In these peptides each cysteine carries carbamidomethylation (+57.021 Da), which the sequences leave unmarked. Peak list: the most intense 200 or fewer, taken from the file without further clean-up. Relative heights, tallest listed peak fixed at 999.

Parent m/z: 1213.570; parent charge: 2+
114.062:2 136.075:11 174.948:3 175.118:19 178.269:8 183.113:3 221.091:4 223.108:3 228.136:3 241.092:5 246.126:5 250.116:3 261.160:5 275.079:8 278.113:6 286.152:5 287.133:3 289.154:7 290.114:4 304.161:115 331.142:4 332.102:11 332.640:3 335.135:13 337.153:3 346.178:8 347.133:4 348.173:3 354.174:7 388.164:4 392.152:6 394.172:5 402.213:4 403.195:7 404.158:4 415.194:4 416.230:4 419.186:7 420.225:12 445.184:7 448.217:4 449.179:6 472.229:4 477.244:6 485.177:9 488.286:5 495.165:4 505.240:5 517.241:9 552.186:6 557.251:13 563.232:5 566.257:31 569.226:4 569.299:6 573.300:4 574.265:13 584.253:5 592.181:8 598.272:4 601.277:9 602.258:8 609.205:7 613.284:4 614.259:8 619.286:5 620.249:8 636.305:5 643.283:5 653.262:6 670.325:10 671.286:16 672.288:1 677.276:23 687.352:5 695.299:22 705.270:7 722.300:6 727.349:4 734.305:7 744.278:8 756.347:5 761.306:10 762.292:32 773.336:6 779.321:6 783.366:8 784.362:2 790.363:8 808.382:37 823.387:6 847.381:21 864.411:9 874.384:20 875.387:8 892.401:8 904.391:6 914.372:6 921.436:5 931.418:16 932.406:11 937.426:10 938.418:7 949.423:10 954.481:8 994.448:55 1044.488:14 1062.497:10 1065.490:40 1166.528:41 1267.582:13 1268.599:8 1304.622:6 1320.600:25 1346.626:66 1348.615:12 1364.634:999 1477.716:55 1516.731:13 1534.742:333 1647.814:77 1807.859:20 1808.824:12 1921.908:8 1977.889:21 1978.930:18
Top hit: GIGGYGNCIGIPTTAGEIEFDER
Est. probability: 99%
Competing matches: none
Mods: only the fixed ones | Elemental formula: C104H160N28O37S | Calculated mass: 2425.1220 Da | Explained intensity: 81% | Protein: Phosphoribosylformylglycinamidine synthase subunit PurL (purL, P65900) | Residues: 157-179 | Neutral mass: 2425.125 Da
Peak identities: 175.118 -> y1 | 304.161 -> y2 | 419.186 -> y3 | 566.257 -> y4 | 695.299 -> y5 | 808.382 -> y6 | 937.426 -> y7 | 994.448 -> y8 | 1065.490 -> y9 | 1166.528 -> y10 | 1267.582 -> y11 | 1364.634 -> y12 | 1477.716 -> y13 | 1534.742 -> y14 | 1647.814 -> y15 | 1807.859 -> y16 | 1921.908 -> y17 | 1978.930 -> y18 | 228.136 -> b3 | 448.217 -> b5 | 505.240 -> b6 | 619.286 -> b7 | 779.321 -> b8 | 892.401 -> b9 | 949.423 -> b10 | 1062.497 -> b11 | 286.152 -> y2-H2O | 287.133 -> y2-NH3 | 1346.626 -> y12-H2O | 1516.731 -> y14-H2O | 601.277 -> b7-H2O | 602.258 -> b7-NH3 | 761.306 -> b8-H2O | 762.292 -> b8-NH3 | 874.384 -> b9-H2O | 931.418 -> b10-H2O | 1044.488 -> b11-H2O | 420.225 -> a5 | 477.244 -> a6 | 221.091 -> int(GY) | 275.079 -> int(NC) | 278.113 -> int(GGY) | 331.142 -> int(CIG) | 332.102 -> int(GNC) | 335.135 -> int(YGN) | 388.164 -> int(NCI) | 445.184 -> int(GNCI) | 495.165 -> int(YGNC) | 136.075 -> immonium Y | 875.387 -> b9-H2O iso1

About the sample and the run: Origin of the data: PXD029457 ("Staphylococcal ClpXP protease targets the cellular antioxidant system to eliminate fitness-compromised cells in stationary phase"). Sample organism: Staphylococcus aureus. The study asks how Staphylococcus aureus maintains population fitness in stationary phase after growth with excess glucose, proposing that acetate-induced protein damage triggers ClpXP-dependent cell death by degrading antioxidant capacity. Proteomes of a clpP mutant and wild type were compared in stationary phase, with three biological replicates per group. 100 µg protein reduced (DTT), alkylated (iodoacetamide), trypsin digested, C18 cleaned; 500 ng on 50 cm PepMap C18 nanoLC, 155 min gradient; Orbitrap Fusion Lumos DDA, HCD, MS1 120k, MS2 30k. Protease used: trypsin. The spectra were recorded on Orbitrap Fusion Lumos.